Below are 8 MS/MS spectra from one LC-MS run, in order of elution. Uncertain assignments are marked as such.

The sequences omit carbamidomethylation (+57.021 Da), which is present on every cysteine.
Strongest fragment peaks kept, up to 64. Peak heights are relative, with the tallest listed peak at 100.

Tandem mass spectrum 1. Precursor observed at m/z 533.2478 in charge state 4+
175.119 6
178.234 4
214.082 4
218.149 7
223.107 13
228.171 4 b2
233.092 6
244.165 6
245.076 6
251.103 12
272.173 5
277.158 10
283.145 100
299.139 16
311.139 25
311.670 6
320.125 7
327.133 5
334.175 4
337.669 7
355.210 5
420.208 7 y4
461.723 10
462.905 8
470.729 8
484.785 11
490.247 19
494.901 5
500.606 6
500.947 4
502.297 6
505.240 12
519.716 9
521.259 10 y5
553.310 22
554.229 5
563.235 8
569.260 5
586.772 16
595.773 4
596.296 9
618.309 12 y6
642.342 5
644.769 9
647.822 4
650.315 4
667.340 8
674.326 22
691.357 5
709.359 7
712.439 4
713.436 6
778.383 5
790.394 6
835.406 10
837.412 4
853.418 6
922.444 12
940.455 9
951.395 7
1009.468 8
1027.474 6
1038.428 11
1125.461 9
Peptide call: VKDEFTAEKEAS[Phospho]PPTSADK, 0.50; alternatively VKDEFT[Phospho]AEKEASPPTSADK, 0.10
The doubt is over which residue is modified.
Precursor neutral mass: 2128.962 Da

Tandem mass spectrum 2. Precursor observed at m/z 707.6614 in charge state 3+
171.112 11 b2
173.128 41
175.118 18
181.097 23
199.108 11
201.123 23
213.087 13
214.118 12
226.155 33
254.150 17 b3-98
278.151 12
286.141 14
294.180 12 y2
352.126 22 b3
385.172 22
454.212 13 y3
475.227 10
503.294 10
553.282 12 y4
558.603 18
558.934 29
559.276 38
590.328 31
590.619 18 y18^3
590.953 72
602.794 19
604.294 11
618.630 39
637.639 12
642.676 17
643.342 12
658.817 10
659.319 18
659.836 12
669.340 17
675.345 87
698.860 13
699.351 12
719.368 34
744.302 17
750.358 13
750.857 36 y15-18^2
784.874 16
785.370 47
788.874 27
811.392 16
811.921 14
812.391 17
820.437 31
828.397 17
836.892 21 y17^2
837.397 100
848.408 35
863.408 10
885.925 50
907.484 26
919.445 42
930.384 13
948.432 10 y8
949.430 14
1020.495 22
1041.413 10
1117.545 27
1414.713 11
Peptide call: LGT[Phospho]PPGGGAAGKEHGNSVCFK, 0.90
Modified residues: phosphorylation on T3; Organism: Mus musculus; Precursor neutral mass: 2119.962 Da

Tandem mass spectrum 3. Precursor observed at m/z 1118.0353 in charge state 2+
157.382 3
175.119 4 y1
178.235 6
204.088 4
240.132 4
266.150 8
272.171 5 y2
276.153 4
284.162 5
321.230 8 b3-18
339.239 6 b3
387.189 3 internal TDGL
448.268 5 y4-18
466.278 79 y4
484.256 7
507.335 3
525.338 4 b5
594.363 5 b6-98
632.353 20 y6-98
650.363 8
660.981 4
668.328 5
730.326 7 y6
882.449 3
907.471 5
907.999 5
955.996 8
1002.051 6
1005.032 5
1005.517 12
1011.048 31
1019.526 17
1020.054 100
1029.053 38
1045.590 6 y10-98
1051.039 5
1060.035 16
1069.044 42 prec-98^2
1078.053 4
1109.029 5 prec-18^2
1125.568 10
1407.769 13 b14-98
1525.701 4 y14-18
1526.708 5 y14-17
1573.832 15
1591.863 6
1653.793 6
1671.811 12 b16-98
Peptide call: KPLSVS[Phospho]PSTDGLRSPS[Phospho]PPPR, 0.55; alternatively KPLSVS[Phospho]PSTDGLRS[Phospho]PSPPPR, 0.20; alternatively KPLSVSPSTDGLRS[Phospho]PS[Phospho]PPPR, 0.05
The doubt is over which residue is modified.
Precursor neutral mass: 2234.056 Da

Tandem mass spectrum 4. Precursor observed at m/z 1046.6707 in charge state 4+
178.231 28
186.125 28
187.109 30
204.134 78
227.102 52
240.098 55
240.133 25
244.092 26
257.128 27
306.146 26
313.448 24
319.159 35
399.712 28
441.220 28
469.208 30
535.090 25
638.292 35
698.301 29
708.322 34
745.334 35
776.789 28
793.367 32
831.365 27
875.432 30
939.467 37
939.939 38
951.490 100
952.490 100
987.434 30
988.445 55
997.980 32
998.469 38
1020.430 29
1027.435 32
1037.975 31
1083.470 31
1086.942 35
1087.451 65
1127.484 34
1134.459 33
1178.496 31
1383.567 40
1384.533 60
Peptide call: no confident match
Precursor neutral mass: 4182.654 Da

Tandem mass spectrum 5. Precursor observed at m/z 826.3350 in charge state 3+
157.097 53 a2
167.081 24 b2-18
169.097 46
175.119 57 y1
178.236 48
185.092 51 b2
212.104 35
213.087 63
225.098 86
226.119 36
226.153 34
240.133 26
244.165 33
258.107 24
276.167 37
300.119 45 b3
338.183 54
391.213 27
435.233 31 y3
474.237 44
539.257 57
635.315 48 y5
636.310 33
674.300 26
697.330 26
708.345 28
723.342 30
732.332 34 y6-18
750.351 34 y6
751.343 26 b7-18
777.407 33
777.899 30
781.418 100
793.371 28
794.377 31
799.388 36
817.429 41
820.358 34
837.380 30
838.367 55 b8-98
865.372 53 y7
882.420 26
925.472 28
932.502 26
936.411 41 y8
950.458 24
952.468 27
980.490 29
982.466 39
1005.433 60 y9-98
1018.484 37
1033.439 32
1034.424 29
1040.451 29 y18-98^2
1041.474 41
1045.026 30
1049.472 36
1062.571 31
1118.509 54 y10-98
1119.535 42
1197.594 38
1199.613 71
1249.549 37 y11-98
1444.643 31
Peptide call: SPDPERSS[Phospho]PPMLS[Phospho]ADDAEYPR, 0.65; alternatively SPDPERS[Phospho]SPPMLS[Phospho]ADDAEYPR, 0.35
The doubt is over which residue is modified.
Organism: Mus musculus; Precursor neutral mass: 2475.983 Da

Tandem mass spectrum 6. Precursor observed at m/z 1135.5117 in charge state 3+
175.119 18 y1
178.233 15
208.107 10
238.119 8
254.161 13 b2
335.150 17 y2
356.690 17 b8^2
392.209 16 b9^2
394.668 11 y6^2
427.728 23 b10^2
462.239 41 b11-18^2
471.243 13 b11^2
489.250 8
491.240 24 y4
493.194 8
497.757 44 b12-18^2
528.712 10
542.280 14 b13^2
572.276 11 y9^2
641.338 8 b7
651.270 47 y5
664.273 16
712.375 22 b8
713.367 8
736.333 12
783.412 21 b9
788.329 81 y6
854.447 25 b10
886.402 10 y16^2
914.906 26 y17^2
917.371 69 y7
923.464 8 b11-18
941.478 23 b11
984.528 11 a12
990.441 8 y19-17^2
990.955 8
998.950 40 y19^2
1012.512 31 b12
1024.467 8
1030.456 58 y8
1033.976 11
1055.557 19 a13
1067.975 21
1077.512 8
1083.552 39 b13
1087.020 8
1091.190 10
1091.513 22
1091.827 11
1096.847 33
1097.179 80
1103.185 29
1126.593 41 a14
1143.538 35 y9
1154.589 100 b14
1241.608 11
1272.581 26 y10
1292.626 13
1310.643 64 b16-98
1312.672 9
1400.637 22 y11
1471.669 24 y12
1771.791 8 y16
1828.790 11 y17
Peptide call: RPAASSAAAASAAASS[Phospho]PAGGGGEAQELLEHCGVCR, 0.98
Modified residues: phosphorylation on S16; Organism: Mus musculus; Precursor neutral mass: 3403.513 Da

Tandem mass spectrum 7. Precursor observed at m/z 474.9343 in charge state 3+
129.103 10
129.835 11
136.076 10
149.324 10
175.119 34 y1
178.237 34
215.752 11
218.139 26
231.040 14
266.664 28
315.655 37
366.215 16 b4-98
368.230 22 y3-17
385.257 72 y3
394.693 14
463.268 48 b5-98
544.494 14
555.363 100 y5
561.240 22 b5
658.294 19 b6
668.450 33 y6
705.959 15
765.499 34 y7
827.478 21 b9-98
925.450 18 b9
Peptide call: KAPS[Phospho]PPPLGLPLR, 0.99
Modified residues: phosphorylation on S4; Organism: Mus musculus; Precursor neutral mass: 1421.781 Da

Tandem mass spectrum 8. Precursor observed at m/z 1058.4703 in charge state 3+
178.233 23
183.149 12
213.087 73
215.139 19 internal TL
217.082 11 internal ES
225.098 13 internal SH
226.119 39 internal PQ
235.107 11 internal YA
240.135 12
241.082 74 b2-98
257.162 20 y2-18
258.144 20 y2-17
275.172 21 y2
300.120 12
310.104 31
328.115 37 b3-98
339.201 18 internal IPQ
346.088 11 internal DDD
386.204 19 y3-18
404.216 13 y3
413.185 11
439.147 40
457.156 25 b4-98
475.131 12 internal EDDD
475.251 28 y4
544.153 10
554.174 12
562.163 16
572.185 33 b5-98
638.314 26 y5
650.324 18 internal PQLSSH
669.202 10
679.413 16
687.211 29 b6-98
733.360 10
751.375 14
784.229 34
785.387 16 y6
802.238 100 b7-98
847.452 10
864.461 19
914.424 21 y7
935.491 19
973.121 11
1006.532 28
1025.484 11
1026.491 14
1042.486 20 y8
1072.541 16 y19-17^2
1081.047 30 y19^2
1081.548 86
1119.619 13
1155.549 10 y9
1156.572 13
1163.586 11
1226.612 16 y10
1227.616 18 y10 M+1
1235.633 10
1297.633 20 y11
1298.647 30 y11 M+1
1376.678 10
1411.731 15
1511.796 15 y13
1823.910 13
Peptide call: [Acetyl]-S[Phospho]ESEDDDIPQLSSHTLAALQEFYAEQK, 0.75; alternatively [Acetyl]-SES[Phospho]EDDDIPQLSSHTLAALQEFYAEQK, 0.20
The doubt is over which residue is modified.
Organism: Mus musculus; Precursor neutral mass: 3172.389 Da

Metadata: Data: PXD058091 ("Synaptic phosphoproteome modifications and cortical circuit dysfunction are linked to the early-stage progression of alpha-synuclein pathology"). Organism: Mus musculus. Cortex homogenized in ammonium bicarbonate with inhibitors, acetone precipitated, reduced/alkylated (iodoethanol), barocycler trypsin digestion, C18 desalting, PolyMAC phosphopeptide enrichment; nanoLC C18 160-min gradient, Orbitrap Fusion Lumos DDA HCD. Conditions of this sample: strain: C57; material: sensorimotor cortex homogenate; treatment: monomeric alpha-synuclein (control); time: 3 months post-injection; extract: phosphopeptide enrichment (PolyMAC). For digestion, trypsin was used. Recorded with HCD fragmentation (instrument: Orbitrap Fusion Lumos).